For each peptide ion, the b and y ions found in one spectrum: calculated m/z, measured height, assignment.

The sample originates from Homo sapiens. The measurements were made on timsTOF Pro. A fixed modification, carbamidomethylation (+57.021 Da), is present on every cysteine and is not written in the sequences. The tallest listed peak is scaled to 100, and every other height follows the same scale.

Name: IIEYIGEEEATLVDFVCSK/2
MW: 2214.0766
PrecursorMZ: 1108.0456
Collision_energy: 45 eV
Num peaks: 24
227.175 42 b2
356.218 73 b3
394.175 68 y3
493.244 20 y4
519.281 100 b4
632.365 93 b5
640.312 56 y5
689.387 62 b6
755.339 89 y6
818.429 19 b7
854.408 29 y7
947.472 11 b8
967.492 26 y8
1068.539 35 y9
1076.515 18 b9
1139.577 39 y10
1147.552 18 b10
1248.599 19 b11
1268.619 45 y11
1361.683 7 b12
1397.662 34 y12
1460.752 25 b13
1583.726 25 y14
1696.810 12 y15

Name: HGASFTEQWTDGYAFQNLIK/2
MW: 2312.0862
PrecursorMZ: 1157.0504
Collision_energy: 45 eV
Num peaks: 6
487.324 100 y4
730.315 65 b7
833.488 91 y7
858.374 99 b8
1044.453 57 b9
1260.528 35 b11

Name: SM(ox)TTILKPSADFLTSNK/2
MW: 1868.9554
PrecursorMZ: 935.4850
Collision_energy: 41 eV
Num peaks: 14
261.156 76 y2
348.188 80 y3
437.170 62 b4
449.235 51 y4
550.254 75 b5
562.320 80 y5
663.338 32 b6
709.388 70 y6
791.433 55 b7
982.484 16 y9
1079.537 100 y10
1161.582 49 b11
1207.632 54 y11
1522.782 55 b14

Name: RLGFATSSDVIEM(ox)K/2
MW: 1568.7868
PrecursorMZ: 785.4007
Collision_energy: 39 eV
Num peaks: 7
294.148 58 y2
327.214 100 b3
536.275 41 y4
646.367 42 b6
935.458 53 b9
1034.526 24 b10
1147.611 24 b11

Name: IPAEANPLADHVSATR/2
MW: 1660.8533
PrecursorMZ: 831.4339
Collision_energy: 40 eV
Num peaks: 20
211.144 67 b2
276.167 49 y2
282.181 16 b3
347.204 19 y3
411.224 15 b4
434.236 73 y4
482.261 100 b5
533.304 14 y5
596.304 60 b6
670.363 16 y6
693.357 7 b7
785.390 50 y7
856.427 46 y8
969.511 8 y9
992.505 29 b10
1066.564 56 y10
1129.564 21 b11
1180.607 55 y11
1251.644 16 y12
1451.724 53 y14

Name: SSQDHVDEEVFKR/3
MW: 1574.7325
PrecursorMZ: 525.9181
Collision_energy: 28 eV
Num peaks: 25
275.179 40 y4^2
303.214 12 y2
339.700 19 y5^2
385.159 17 b7^2
404.222 19 y6^2
418.157 19 b4
450.282 100 y3
461.735 36 y7^2
511.269 23 y8^2
514.202 11 b9^2
549.351 84 y4
555.216 10 b5
579.799 67 y9^2
637.312 42 y10^2
654.284 22 b6
678.393 41 y5
701.341 34 y11^2
744.857 50 y12^2
769.311 19 b7
807.436 28 y6
898.354 12 b8
922.463 35 y7
1021.531 17 y8
1027.396 23 b9
1126.465 12 b10

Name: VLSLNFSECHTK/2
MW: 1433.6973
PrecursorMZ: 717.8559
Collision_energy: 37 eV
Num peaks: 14
213.160 32 b2
300.192 100 b3
385.219 29 y3
413.276 21 b4
527.319 43 b5
545.250 28 y4
674.293 48 y5
761.325 83 y6
908.393 38 y7
1022.436 54 y8
1135.520 36 y9
1187.551 24 b10
1222.552 31 y10
1335.636 27 y11

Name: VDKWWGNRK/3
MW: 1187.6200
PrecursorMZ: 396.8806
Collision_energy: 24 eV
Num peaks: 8
303.214 10 y2
417.257 49 y3
423.722 55 y6^2
474.278 100 y4
487.770 55 y7^2
545.283 50 y8^2
660.358 83 y5
846.437 61 y6

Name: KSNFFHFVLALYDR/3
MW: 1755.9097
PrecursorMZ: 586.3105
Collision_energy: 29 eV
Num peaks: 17
381.190 39 b6^2
453.209 43 y3
454.724 57 b7^2
477.246 72 b4
504.259 43 b8^2
566.293 34 y4
567.309 51 y9^2
596.319 14 b10^2
624.314 66 b5
637.330 34 y5
640.843 32 y10^2
750.414 100 y6
761.373 25 b6
771.399 73 y12^2
814.915 29 y13^2
849.483 33 y7
996.551 42 y8

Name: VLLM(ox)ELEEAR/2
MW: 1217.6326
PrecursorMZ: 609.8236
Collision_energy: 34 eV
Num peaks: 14
213.160 26 b2
246.156 37 y2
326.244 14 b3
375.199 63 y3
473.279 20 b4
504.241 78 y4
602.322 19 b5
617.325 46 y5
715.406 15 b6
746.368 55 y6
893.403 66 y7
973.491 22 b8
1006.487 100 y8
1119.571 9 y9

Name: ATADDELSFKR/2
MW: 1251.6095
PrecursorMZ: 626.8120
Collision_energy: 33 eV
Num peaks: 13
303.214 23 y2
359.156 37 b4
450.282 37 y3
474.183 26 b5
537.314 100 y4
603.226 22 b6
650.398 68 y5
779.441 28 y6
894.468 46 y7
950.410 19 b9
1009.495 89 y8
1080.532 43 y9
1181.580 5 y10

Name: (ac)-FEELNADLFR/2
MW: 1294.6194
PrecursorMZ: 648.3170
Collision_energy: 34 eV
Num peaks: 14
319.129 95 b2
322.187 41 y2
435.271 37 y3
448.171 69 b3
550.298 42 y4
561.255 44 b4
621.336 100 y5
735.378 75 y6
746.336 7 b6
848.462 52 y7
861.362 13 b7
974.447 27 b8
977.505 88 y8
1106.548 23 y9